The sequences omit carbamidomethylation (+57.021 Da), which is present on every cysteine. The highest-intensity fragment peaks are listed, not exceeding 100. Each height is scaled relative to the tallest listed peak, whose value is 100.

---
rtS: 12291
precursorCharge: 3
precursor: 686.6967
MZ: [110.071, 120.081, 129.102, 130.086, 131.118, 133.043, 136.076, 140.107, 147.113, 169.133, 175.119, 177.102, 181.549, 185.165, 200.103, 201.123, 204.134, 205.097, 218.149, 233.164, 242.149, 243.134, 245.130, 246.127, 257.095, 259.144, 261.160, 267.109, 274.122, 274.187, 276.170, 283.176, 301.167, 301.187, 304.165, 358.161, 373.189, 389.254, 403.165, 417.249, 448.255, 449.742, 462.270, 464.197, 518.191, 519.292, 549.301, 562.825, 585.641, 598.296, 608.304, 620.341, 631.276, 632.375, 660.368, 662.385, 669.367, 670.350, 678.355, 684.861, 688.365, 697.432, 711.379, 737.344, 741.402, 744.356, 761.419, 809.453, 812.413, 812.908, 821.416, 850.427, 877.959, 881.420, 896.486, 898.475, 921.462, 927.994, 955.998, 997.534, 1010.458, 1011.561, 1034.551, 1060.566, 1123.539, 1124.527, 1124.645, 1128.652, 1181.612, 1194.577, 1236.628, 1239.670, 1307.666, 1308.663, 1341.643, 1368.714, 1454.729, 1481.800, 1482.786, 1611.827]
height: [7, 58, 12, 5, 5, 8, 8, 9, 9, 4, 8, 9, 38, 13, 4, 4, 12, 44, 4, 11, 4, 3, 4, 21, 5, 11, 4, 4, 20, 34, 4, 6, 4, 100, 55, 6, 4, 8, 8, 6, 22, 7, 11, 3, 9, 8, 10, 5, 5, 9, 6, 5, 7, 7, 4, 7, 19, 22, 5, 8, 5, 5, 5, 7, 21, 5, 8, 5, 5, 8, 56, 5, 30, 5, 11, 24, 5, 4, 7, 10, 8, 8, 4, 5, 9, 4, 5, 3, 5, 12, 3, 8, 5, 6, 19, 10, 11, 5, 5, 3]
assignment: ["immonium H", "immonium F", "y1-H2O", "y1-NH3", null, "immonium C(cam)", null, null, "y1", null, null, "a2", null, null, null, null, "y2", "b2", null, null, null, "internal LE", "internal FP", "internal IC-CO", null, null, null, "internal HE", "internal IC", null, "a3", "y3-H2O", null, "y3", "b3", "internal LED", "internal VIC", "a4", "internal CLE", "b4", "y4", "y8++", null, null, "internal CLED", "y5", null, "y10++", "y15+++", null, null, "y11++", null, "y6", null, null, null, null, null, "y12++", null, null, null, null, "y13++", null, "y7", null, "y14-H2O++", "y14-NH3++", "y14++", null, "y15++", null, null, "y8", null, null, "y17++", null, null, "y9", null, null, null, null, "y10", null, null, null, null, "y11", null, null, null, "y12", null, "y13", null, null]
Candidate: FGVICLEDLIHEIAFPGK - 99%
Elemental formula: C96H148N22O26S | Calculated mass: 2057.0656 Da | Error: +1.3 ppm | Explained intensity: 61% | Source protein: Ribosomal protein uL30-like (RPL7L1, Q6DKI1) | Neutral mass: 2057.068 Da
Likely also present: LFADAGLVCITSFISPFAK [z=3] - y2 218.149, b2 261.160, y4 462.270, y5 549.301, y6 662.385, b7 688.365, y7 809.453, y8 896.486, y9 997.534

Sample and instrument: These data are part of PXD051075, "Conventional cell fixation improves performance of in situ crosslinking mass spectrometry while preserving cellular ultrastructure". The study's record names Escherichia coli and Homo sapiens. Sample details: strain: A549; material: cells; treatment: 4% formaldehyde fixation; dose: 1 mM labeling reagent; time: 30 min labeling; medium: Ham's F-12K with 10% FBS. Digestion protease: trypsin. The fragmentation method was HCD, and the measurements were made on Orbitrap Eclipse.